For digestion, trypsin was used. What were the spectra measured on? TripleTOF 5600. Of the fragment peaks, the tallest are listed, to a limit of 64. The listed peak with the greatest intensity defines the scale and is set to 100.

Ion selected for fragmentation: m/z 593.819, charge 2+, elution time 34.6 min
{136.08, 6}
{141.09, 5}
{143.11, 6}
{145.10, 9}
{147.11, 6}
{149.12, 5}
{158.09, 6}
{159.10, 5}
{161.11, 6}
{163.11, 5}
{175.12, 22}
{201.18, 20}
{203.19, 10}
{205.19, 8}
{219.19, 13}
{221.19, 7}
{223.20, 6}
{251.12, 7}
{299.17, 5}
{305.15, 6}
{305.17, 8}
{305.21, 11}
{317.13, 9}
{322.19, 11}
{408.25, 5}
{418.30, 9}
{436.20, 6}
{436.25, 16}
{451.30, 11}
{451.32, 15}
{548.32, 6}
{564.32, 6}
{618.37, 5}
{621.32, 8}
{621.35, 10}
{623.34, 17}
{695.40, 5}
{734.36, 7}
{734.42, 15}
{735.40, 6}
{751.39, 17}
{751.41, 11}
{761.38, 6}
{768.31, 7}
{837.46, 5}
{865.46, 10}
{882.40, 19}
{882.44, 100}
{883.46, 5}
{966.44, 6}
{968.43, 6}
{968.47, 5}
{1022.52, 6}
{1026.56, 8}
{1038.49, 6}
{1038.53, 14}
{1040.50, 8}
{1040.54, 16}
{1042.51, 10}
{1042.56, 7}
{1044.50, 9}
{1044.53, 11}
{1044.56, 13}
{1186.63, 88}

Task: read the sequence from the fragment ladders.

The precursor ion at m/z 593.819 carries charge 2+, so its neutral mass is 1185.623 Da.

y series (read from the C-terminus; start 19.018, water plus a proton):
y1 175.12: +156.10 = R
y2 322.19: +147.07 = F
y 623.34: +301.15 = a gap, left open
y 751.39: +128.05 = Q
Last y ion to MH+: 435.24 = M with the terminal +304.21

b ions, from the N-terminus, starting at a proton (1.007):
b1 436.25: +435.24 = M with the terminal +304.21
b 734.42: +298.17 = a gap, left open
b 865.46: +131.04 = M
MH+ less water exceeds the last b ion by 303.16, corresponding to tentatively F + R, order unknown

Between the cleavages of b 734.42 and y 623.34, by the precursor mass: 170.12 = tentatively A + V, or G + L/I, order unknown

Result: (itraq8)-MQ{170.12}MFR, incomplete where a mass is shown.

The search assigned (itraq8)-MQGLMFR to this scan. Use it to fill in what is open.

170.12 Da is GL, whose residues add up to 170.106.
Total: 1185.631 Da calculated, 1185.623 Da from the precursor.

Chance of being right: 99%
Labelled peaks:
y1	175.12
y2	322.19
y5	623.34
y6	751.39
b1	436.25
b4	734.42
b5	865.46
y1-NH3	158.09
y2-NH3	305.17
y3-NH3	436.20
y6-NH3	734.36
a5	837.46
precursor	1186.63
cleaved tag	305.21